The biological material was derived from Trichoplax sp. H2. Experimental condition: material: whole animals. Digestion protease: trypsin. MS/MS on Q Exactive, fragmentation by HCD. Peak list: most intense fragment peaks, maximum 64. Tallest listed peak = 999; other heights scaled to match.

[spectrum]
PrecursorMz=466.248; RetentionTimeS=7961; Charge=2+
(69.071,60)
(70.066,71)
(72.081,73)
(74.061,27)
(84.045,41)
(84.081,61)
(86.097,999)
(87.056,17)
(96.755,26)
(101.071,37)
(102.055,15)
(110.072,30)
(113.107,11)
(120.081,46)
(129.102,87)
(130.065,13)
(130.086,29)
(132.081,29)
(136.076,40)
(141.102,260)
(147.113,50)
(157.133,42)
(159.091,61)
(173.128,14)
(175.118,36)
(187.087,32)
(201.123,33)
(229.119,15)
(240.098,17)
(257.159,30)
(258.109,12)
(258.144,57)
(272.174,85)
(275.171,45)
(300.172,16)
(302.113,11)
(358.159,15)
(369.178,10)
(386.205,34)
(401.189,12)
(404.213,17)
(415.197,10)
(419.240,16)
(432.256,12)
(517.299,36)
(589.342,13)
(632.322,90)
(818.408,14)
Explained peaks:
* 147.113 = y1
* 275.171 = y2
* 404.213 = y3
* 517.299 = y4
* 632.322 = y5
* 818.408 = y6
* 300.172 = b2
* 415.197 = b3
* 129.102 = y1-H2O
* 130.086 = y1-NH3
* 257.159 = y2-H2O
* 258.144 = y2-NH3
* 386.205 = y3-H2O
* 401.189 = y6-NH3^2
* 272.174 = a2
* 201.123 = internal-DL-CO
* 229.119 = internal-DL
* 240.098 = internal-EQ-H2O
* 258.109 = internal-EQ
* 302.113 = internal-WD
* 358.159 = internal-DLE
* 84.045 = imm(E-H2O)
* 84.081 = imm(K-NH3)
* 86.097 = imm(L/I)
* 101.071 = imm(Q)
* 102.055 = imm(E)
* 159.091 = imm(W)
Call: IWDLEQK (99%)
Intensity explained: 69% | Cleavages seen: 6 of 6 | Measured neutral mass: 930.481 Da